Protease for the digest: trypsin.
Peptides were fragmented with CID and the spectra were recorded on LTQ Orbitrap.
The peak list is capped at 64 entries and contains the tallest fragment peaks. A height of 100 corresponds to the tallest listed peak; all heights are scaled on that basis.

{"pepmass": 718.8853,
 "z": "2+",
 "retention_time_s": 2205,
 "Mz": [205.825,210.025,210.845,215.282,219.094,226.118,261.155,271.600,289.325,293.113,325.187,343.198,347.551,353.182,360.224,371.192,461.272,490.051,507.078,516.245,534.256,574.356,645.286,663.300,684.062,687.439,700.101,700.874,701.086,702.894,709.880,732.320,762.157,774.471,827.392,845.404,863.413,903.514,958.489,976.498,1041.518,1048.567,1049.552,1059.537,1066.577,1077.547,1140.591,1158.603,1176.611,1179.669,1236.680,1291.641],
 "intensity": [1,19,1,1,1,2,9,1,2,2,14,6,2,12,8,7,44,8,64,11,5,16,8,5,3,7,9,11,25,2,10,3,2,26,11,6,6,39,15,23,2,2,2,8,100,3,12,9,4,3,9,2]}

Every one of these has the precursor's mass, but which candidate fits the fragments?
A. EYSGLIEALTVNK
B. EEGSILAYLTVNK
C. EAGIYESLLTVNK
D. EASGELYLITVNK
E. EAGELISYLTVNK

C, which is EAGIYESLLTVNK.

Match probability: 99%
Peak annotations: 261.155 (y_2+ +NK) | 360.224 (y_3+ +V) | 461.272 (y_4+ +T) | 574.356 (y_5+ +L) | 687.439 (y_6+ +L) | 774.471 (y_7+ +S) | 903.514 (y_8+ +E) | 1066.577 (y_9+ +Y) | 1179.669 (y_10+ +I) | 1236.680 (y_11+ +G) | 371.192 (b_4+) | 534.256 (b_5+ +Y) | 663.300 (b_6+ +E) | 863.413 (b_8+ +SL) | 976.498 (b_9+ +L) | 1077.547 (b_10+ +T) | 1176.611 (b_11+ +V) | 343.198 (y_3-NH3+) | 1048.567 (y_9-H2O+) | 1049.552 (y_9-NH3+) | 353.182 (b_4-H2O+) | 516.245 (b_5-H2O+) | 645.286 (b_6-H2O+) | 732.320 (b_7-H2O+) | 845.404 (b_8-H2O+) | 958.489 (b_9-H2O+) | 1059.537 (b_10-H2O+) | 1158.603 (b_11-H2O+) | 709.880 (precursor-H2O++) | 293.113 (internal YE)